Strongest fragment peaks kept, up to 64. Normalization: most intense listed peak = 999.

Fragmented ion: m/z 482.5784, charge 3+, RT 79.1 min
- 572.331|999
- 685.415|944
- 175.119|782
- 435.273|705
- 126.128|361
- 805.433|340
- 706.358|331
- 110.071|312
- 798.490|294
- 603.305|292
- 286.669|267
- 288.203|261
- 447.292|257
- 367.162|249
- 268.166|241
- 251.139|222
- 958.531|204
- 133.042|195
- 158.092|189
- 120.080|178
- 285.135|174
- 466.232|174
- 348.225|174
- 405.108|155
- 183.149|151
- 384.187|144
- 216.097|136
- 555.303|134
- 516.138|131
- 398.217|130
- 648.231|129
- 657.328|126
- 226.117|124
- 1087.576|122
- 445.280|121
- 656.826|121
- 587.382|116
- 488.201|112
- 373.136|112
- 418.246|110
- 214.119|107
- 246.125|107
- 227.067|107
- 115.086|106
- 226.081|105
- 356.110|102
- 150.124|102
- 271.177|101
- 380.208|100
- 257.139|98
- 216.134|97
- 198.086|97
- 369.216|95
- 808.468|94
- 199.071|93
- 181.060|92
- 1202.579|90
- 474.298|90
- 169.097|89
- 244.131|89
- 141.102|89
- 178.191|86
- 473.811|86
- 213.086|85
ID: none found
Precursor neutral mass: 1444.713 Da

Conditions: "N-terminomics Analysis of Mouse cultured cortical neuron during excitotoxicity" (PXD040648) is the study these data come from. The origin of the sample is Mus musculus. Conditions of this sample: strain: C57BL/6; material: primary cortical neurons (embryonic, 7 days in vitro); medium: neurobasal medium with B27; extract: N-terminal peptide enrichment (TAILS); fraction: fraction 1. Digested with trypsin. The instrument was LTQ Orbitrap, and the fragmentation method was HCD.